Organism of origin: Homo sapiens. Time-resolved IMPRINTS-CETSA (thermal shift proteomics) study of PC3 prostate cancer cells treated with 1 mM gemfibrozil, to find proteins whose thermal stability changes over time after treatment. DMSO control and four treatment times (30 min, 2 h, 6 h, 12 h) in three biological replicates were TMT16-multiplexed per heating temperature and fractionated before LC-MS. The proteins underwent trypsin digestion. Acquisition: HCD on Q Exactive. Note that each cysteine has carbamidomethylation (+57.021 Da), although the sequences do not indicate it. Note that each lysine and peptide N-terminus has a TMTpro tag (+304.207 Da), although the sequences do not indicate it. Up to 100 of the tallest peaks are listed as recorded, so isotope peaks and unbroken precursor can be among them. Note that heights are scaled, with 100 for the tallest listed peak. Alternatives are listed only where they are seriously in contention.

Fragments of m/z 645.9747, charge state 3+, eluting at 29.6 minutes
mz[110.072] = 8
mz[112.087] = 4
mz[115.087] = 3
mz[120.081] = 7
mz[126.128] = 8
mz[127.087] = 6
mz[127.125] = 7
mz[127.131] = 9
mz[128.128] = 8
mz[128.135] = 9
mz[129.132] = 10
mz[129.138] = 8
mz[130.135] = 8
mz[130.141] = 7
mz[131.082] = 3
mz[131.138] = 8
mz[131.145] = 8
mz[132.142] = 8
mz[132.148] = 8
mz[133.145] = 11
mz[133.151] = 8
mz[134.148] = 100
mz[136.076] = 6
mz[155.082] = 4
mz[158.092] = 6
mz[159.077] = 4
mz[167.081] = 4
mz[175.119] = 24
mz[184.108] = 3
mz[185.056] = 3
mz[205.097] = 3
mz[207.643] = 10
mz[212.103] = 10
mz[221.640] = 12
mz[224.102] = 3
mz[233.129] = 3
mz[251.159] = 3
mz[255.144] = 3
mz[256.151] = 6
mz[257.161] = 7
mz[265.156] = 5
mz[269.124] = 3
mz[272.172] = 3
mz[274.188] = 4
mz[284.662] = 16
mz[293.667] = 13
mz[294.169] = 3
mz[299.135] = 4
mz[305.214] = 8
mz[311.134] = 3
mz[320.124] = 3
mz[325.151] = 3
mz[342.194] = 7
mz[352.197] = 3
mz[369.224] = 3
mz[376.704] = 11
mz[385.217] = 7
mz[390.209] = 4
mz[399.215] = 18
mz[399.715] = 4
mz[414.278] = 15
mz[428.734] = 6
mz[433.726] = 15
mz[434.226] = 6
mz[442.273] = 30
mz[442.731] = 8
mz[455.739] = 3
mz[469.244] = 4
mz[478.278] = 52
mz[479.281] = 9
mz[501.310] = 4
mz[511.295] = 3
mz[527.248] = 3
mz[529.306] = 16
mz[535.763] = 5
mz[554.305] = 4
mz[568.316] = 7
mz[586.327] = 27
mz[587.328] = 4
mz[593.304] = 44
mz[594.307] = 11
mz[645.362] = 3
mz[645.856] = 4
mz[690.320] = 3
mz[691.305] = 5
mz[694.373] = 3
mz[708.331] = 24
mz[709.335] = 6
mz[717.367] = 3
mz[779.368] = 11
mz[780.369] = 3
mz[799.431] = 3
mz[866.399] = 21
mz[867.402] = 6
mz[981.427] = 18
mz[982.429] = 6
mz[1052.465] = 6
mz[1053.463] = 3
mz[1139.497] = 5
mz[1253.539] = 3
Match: HSGPNSADSAN[Deamidated]DGFVR
Certainty: 99%
Elemental formula: C74[13C]7H123N23[15N]2O30
Calculated mass: 1934.9043 Da
Error: -1.1 ppm
Share of listed intensity explained: 89%
Backbone bonds with an ion: 14 of 15
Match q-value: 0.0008
Protein: Heterogeneous nuclear ribonucleoprotein F (HNRNPF, P52597)
Neutral mass: 1934.902 Da
Residues the ladder does not order: G13-F14
Fragment assignments: 134.148 -> tag reporter | 478.278 -> y4 | 593.304 -> y5 | 442.273 -> b1 | 586.327 -> b3 | 175.119 -> y1 | 708.331 -> y6 | 866.399 -> y8 | 399.215 -> b5++ | 981.427 -> y9 | 284.662 -> b3-H2O++ | 529.306 -> b2 | 414.278 -> a1 | 433.726 -> b6-H2O++ | 293.667 -> b3++ | 221.640 -> b1++ | 133.145 -> tag reporter | 779.368 -> y7 | 594.307 -> y5 isotope | 212.103 -> PN internal | 129.132 -> tag reporter | 128.135 -> tag reporter | 127.131 -> tag reporter | 479.281 -> y4 isotope | 131.138 -> tag reporter | 128.128 -> tag reporter | 132.142 -> tag reporter | 130.135 -> tag reporter | 110.072 -> immonium H | 133.151 -> tag reporter | 442.731 -> b6++ | 131.145 -> tag reporter | 132.148 -> tag reporter | 129.138 -> tag reporter | 126.128 -> tag reporter | 305.214 -> cleaved tag | 130.141 -> tag reporter | 342.194 -> b4++ | 127.125 -> tag reporter | 120.081 -> immonium F | 257.161 -> y2-NH3 | 568.316 -> b3-H2O | 867.402 -> y8 isotope | 256.151 -> b2-H2O++ | 127.087 -> GP-CO internal | 982.429 -> y9 isotope | 1052.465 -> y10 | 434.226 -> b6-H2O++ isotope | 158.092 -> y1-NH3 | 709.335 -> y6 isotope | 265.156 -> b2++ | 535.763 -> b8++ | 691.305 -> y6-NH3 | 1139.497 -> y11 | 469.244 -> b7-H2O++ | 299.135 -> PNS internal | 587.328 -> b3 isotope | 274.188 -> y2 | 501.310 -> a2 | 159.077 -> SA internal | 399.715 -> b5++ isotope | 155.082 -> GP internal | 112.087 -> immonium R-NH3 | 390.209 -> b5-H2O++ | 205.097 -> GF internal | 1253.539 -> y12 | 131.082 -> SA-CO internal | 690.320 -> y6-H2O | 320.124 -> DGF internal | 184.108 -> PN-CO internal | 1053.463 -> y10 isotope | 269.124 -> GPN internal | 511.295 -> b2-H2O | 780.369 -> y7 isotope | 294.169 -> b3++ isotope | 527.248 -> b8-NH3++